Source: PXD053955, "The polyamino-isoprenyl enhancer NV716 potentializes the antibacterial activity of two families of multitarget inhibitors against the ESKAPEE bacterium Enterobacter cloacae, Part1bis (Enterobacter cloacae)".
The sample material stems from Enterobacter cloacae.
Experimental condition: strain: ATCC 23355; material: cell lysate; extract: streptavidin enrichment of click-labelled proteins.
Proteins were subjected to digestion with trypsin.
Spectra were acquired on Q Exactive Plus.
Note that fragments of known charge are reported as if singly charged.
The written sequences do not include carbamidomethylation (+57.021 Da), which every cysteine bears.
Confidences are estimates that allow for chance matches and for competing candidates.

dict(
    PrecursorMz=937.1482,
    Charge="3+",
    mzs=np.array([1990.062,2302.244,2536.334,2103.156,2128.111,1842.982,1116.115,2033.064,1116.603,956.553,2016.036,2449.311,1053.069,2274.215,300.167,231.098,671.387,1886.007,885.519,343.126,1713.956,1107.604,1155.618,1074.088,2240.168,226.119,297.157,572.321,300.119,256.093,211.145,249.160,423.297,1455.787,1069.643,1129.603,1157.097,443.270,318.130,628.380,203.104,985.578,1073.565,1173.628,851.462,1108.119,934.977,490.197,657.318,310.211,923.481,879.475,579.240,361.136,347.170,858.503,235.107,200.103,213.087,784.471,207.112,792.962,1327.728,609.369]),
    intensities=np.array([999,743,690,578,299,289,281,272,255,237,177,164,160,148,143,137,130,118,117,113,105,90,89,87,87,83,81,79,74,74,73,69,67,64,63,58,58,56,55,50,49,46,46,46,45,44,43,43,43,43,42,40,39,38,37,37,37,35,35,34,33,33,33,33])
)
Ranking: none found